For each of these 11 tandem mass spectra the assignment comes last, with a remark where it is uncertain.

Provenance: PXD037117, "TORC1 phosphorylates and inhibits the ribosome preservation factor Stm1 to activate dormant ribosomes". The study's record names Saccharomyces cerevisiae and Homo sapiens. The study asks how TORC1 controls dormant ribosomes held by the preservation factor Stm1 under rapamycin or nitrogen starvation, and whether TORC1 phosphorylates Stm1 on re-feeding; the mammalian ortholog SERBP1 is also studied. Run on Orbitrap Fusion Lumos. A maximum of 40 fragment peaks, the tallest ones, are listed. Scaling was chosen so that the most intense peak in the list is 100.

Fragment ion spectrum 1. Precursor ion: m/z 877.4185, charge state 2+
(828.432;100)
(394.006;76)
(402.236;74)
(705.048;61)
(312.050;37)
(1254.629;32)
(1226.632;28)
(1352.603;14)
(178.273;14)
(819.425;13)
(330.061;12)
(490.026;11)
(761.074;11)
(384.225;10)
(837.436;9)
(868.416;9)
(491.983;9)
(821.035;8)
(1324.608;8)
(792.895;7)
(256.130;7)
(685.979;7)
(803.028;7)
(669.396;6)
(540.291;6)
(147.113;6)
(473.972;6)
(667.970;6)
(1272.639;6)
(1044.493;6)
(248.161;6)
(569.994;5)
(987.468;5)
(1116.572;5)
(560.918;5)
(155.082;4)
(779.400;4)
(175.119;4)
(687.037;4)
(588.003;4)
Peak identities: nothing assigned
First choice: unassigned

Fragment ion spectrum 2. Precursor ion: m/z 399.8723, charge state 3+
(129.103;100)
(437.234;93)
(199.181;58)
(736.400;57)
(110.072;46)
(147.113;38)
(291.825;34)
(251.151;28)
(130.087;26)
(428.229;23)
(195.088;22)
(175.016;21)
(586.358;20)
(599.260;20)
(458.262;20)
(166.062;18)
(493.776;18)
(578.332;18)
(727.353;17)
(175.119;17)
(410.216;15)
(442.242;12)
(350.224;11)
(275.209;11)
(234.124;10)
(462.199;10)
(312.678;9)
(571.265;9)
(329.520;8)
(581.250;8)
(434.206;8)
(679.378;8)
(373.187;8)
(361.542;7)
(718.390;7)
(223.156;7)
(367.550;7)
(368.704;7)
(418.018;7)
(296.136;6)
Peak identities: 110.072 [H immonium]; 129.103 [y1-H2O]; 130.087 [y1-NH3]; 147.113 [y1]; 195.088 [int(HG)]; 199.181 [a2]; 223.156 [int(IH-CO)]; 251.151 [int(IH)]; 275.209 [y2]; 296.136 [int(HGT)]; 368.704 [y7-H3PO4 2+]; 437.234 [y8-H3PO4 2+]; 462.199 [b8 2+]; 493.776 [y9-H3PO4 2+]; 578.332 [y5-H3PO4]; 679.378 [y6-H3PO4]; 736.400 [y7-H3PO4]
First choice: IIHGTAS(+79.97)YKK
How sure: 0.85
Next best: IIHGT(+79.97)ASYKK [0.15]
The doubt is over which residue is modified.
Elemental formula: C51H85N14O17P | Monoisotopic mass: 1196.5955 Da | Precursor mass error: -0.3 ppm

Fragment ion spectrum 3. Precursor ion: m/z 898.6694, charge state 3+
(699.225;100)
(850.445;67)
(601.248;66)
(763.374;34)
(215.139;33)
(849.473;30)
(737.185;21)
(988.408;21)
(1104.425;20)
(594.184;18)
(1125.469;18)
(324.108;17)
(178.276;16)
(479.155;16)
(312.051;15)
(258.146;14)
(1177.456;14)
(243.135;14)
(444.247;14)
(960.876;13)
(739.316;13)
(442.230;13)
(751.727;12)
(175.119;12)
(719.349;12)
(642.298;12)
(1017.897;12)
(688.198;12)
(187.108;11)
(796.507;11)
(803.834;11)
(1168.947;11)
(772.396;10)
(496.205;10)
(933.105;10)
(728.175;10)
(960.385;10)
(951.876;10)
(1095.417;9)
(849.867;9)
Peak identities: nothing assigned
First choice: no peptide assigned

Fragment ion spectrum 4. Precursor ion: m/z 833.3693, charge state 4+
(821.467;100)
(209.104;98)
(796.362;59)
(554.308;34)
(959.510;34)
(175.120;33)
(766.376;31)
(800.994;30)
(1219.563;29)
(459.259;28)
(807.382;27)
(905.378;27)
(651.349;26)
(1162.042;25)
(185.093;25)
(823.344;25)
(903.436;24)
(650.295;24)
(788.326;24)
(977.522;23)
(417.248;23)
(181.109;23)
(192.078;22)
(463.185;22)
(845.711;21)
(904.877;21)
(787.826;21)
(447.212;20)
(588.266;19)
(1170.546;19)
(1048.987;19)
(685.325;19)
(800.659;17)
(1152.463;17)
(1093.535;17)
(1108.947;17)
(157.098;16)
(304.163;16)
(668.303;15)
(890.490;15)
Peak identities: nothing assigned
First choice: unassigned

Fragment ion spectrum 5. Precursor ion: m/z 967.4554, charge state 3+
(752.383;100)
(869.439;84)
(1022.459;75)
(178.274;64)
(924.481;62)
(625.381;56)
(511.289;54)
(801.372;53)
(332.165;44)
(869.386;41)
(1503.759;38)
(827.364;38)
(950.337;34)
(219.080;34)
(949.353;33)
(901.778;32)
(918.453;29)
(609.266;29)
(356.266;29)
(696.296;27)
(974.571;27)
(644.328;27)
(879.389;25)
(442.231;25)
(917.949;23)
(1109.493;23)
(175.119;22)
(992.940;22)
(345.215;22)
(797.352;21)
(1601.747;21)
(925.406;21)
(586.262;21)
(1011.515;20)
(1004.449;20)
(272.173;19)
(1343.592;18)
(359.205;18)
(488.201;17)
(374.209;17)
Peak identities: nothing assigned
First choice: unknown

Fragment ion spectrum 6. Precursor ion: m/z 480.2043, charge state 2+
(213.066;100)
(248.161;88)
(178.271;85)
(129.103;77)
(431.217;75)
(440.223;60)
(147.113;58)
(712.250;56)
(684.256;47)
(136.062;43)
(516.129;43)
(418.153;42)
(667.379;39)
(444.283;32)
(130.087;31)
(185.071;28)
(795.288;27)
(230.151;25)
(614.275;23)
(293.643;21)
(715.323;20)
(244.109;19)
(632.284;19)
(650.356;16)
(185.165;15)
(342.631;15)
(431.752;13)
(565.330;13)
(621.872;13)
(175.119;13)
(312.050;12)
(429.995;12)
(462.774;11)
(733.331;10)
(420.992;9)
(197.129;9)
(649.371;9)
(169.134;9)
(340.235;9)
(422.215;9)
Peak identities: nothing assigned
First choice: no confident match

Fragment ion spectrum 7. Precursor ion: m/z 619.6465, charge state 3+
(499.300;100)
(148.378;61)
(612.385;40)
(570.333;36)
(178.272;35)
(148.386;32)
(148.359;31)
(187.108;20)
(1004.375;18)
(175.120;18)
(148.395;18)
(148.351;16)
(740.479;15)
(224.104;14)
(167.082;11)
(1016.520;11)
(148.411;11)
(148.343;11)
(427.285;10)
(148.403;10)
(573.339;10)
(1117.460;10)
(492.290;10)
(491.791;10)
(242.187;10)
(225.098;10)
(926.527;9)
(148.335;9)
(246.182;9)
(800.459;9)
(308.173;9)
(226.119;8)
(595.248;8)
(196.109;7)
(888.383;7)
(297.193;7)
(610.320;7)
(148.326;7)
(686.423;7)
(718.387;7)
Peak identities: nothing assigned
First choice: no peptide assigned

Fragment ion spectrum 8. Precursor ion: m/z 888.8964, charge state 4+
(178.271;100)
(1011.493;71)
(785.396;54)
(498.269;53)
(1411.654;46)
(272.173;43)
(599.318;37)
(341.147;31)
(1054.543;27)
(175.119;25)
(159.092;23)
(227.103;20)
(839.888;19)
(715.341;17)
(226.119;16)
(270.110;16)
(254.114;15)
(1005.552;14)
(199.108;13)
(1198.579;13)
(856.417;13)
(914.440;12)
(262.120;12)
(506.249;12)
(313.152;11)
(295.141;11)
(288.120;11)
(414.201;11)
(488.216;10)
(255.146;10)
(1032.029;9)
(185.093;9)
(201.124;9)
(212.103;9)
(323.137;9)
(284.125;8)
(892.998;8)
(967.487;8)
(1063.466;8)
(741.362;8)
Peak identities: nothing assigned
First choice: not identified

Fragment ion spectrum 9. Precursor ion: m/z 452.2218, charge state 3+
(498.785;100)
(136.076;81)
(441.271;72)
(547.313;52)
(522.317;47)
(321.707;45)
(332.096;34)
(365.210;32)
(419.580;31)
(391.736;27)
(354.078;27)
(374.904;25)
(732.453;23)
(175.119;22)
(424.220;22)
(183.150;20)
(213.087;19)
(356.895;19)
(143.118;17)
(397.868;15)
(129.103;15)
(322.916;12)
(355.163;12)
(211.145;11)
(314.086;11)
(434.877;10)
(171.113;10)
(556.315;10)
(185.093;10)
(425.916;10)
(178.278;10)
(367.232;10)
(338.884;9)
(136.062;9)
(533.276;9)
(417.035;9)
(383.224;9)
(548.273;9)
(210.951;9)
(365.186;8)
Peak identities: 136.076 [Y immonium]; 143.118 [int(VA-CO)]; 171.113 [int(VA)]; 175.119 [y1]; 185.093 [int(PD-CO)]; 213.087 [int(PD)]; 321.707 [y5 2+]; 391.736 [y7-H3PO4 2+]; 397.868 [y10 3+]; 441.271 [y8-H3PO4 2+]; 498.785 [y9-H3PO4 2+]; 547.313 [y10-H3PO4 2+]
First choice: YPDVAS(+79.97)PTLRR
How sure: 0.98
Next best: nothing close
Elemental formula: C56H92N17O20P | Monoisotopic mass: 1353.6442 Da | Precursor mass error: -0.5 ppm

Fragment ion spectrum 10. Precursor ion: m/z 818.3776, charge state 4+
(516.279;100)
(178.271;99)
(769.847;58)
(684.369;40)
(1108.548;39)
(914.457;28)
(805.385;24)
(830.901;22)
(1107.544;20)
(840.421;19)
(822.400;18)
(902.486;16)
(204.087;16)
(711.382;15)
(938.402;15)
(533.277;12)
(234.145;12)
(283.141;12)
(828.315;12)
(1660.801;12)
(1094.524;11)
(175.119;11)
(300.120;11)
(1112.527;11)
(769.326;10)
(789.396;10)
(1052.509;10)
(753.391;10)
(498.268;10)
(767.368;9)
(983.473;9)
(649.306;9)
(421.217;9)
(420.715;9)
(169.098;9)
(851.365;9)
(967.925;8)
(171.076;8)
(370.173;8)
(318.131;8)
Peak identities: nothing assigned
First choice: unidentified

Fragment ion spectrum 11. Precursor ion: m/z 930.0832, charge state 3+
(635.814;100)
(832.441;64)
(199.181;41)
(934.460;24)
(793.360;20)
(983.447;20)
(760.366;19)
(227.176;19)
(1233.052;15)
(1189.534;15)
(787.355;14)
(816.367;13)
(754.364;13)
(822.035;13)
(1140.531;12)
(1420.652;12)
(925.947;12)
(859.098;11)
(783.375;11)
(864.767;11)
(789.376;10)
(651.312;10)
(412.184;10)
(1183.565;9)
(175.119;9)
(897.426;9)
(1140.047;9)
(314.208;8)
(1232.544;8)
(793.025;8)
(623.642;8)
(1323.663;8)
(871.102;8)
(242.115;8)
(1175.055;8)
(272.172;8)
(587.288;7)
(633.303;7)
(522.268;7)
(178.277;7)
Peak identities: nothing assigned
First choice: unassigned